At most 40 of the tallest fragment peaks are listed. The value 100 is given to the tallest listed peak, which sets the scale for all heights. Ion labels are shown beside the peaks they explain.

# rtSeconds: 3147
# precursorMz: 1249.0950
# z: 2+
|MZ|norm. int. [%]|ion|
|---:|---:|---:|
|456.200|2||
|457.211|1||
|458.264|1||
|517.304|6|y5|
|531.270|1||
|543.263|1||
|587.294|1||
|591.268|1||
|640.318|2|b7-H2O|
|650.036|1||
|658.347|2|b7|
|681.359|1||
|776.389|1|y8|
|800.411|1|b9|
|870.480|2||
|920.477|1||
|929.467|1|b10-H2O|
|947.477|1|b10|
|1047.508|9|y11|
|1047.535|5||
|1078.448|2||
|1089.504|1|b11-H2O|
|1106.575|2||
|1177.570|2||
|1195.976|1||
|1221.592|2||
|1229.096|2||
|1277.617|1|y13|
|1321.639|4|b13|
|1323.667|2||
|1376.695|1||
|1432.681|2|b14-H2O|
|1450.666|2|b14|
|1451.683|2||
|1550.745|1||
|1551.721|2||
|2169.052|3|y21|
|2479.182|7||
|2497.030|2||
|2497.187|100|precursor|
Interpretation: LASGETVAAFC(+57.02)LTEPSSGSDAASIR (high)
Theoretical neutral mass: 2496.1802 Da
Explained intensity: 75%
Bonds covered: 9 of 24
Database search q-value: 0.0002
Protein match: Very long-chain specific acyl-CoA dehydrogenase, mitochondrial (ACADVL, P49748)
Observed mass: 2496.175 Da

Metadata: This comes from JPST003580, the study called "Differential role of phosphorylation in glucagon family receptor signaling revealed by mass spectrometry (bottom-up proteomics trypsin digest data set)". Organism(s): Homo sapiens. The study asks which C-terminal tail residues of glucagon-family class B1 GPCRs (GCGR, GIPR, GLP-1R) become phosphorylated after agonist stimulation. In this bottom-up dataset, HEK293-derived cells transiently expressing FLAG-tagged GCGR or GIPR were stimulated for 10 min with 1 µM native peptide agonist or DMSO vehicle. In a further GCGR experiment, cells were treated with a biotinylated agonist or antagonist and the receptor was enriched on streptavidin. Receptors were immunoprecipitated or enriched and digested with trypsin for phosphopeptide quantification. Protein digestion was performed with trypsin.